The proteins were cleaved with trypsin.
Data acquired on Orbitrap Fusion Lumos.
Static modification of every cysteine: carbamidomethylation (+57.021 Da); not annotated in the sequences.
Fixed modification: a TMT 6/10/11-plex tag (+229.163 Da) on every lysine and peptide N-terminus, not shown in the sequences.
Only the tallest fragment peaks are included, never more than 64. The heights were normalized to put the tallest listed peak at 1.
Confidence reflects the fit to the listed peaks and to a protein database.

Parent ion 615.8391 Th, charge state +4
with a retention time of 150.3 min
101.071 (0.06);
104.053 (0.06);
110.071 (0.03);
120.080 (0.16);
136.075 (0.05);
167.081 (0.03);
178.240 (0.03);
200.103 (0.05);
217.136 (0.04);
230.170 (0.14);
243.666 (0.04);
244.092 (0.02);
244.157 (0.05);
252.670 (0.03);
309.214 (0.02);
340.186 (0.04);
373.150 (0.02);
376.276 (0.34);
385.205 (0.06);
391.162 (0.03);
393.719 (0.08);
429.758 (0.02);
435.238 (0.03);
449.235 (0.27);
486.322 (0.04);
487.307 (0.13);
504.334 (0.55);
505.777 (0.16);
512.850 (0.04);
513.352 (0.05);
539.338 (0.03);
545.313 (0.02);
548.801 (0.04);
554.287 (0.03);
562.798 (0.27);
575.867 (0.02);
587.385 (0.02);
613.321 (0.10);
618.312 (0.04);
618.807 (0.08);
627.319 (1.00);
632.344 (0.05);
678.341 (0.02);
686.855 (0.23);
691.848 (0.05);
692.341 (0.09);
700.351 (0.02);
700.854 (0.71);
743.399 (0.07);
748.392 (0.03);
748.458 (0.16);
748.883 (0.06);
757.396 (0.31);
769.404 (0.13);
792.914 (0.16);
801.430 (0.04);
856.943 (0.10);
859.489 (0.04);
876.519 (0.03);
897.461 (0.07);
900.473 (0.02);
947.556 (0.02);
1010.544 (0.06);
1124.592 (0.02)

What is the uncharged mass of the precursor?
Applying (m/z − 1.00728) × 4 yields 2459.327 Da.

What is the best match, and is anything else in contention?
DLSSHQLNEFLAQMLQK
Estimated confidence: very high

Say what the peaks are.
376.276 -> y1; 504.334 -> y2; 252.670 -> y2²⁺; 309.214 -> y3²⁺; 748.458 -> y4; 876.519 -> y5; 947.556 -> y6; 545.313 -> b3; 632.344 -> b4; 769.404 -> b5; 385.205 -> b5²⁺; 897.461 -> b6; 449.235 -> b6²⁺; 1010.544 -> b7; 505.777 -> b7²⁺; 1124.592 -> b8; 562.798 -> b8²⁺; 627.319 -> b9²⁺; 700.854 -> b10²⁺; 757.396 -> b11²⁺; 792.914 -> b12²⁺; 856.943 -> b13²⁺; 486.322 -> y2-H2O; 487.307 -> y2-NH3; 244.157 -> y2-NH3²⁺; 859.489 -> y5-NH3; 554.287 -> b8-NH3²⁺; 618.312 -> b9-H2O²⁺; 618.807 -> b9-NH3²⁺; 691.848 -> b10-H2O²⁺; 692.341 -> b10-NH3²⁺; 748.392 -> b11-H2O²⁺; 748.883 -> b11-NH3²⁺; 200.103 -> int AQ; 244.092 -> int NE; 373.150 -> int NEF-H2O; 391.162 -> int NEF; 101.071 -> Imm-Q; 104.053 -> Imm-M; 110.071 -> Imm-H; 120.080 -> Imm-F; 230.170 -> whole tag

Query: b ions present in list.
b3, b4, b5, b6, b7, b8, b9, b10, b11, b12 and b13.

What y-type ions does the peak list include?
y1, y2, y3, y4, y5 and y6.

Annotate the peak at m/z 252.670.
At m/z 252.670 the ion is y2²⁺, which denotes the last 2 residues (QK), charge 2+.

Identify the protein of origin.
Leukotriene A(4) hydrolase (LTA4H, A0ABI7XWI5), residues 502 to 518.